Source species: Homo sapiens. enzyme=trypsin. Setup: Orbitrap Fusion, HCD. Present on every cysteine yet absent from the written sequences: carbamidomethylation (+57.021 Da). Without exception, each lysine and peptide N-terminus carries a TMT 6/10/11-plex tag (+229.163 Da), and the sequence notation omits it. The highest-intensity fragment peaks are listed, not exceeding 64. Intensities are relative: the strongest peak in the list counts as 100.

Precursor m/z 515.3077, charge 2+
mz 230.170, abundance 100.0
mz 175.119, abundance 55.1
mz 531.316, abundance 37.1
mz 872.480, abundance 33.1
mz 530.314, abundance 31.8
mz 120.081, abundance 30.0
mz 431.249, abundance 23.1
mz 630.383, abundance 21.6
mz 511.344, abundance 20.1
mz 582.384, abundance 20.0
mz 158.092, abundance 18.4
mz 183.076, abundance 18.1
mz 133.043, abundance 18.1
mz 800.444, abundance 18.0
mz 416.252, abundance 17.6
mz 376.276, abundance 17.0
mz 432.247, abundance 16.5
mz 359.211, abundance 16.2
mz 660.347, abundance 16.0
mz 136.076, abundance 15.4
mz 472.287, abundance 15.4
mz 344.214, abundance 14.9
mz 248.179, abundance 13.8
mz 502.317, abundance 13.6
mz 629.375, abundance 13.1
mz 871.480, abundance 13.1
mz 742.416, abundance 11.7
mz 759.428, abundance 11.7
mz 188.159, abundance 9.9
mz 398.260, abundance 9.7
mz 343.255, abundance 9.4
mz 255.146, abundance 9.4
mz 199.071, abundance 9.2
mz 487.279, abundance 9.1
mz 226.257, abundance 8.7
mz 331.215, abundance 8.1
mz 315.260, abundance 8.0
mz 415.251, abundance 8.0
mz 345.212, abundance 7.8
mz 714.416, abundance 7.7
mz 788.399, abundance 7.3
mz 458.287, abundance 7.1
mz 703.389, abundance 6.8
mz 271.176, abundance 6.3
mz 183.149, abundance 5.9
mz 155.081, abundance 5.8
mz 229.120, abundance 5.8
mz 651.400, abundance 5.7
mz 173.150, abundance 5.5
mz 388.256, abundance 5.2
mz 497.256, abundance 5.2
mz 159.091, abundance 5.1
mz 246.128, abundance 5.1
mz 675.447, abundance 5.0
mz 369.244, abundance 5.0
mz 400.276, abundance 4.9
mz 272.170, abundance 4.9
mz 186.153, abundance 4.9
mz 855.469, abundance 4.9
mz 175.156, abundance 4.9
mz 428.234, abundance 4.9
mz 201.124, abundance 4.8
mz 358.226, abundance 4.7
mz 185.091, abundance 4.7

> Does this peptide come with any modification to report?
Nope.

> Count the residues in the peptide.
A total of 7 residues.

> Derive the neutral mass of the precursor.
M = (m/z − 1.00728) × 2 = 1028.601 Da.

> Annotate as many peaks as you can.
y1 +R (175.119) | y6 (703.389) | b2 +PA (398.260) | b3 +L (511.344) | b4 +A (582.384) | b5 +C (742.416) | y1-NH3 (158.092) | y2-NH3 (271.176) | a5 (714.416) | imm. C(cam) (133.043) | intact tag (230.170)

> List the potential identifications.
PALACLR (confidence 0.98)